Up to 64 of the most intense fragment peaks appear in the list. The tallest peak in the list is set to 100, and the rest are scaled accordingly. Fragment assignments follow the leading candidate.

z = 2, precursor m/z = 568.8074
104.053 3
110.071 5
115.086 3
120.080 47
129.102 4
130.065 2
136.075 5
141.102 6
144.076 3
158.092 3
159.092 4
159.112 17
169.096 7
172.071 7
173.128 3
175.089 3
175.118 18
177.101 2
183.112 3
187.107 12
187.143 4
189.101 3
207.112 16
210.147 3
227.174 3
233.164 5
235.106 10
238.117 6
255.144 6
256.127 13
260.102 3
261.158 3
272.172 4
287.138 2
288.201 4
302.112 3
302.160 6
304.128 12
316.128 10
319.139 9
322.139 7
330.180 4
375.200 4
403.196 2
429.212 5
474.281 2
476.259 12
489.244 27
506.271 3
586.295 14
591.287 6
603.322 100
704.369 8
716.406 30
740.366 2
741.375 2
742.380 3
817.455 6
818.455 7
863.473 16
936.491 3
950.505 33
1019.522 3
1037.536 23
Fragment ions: 136.08 imm(Y); 158.09 y1-NH3; 159.09 imm(W); 173.13 a2; 175.12 y1; 183.11 b2-H2O; 288.20 y2; 474.28 y3; 936.49 y7; 1019.52 y8-H2O; 1037.54 y8
Top candidate: VTAYLDWIR - probable
Mass error: -2.1 ppm; Explained intensity: 12%; Backbone bonds with an ion: 5 of 8; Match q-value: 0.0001; Neutral mass: 1135.600 Da; Residues whose order the peaks leave open: A3-D6

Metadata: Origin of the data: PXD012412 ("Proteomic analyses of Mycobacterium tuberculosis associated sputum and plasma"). The study covers Mycobacterium tuberculosis and Homo sapiens. The peptides result from digestion with trypsin. Mass spectrometer Q Exactive, fragmentation HCD.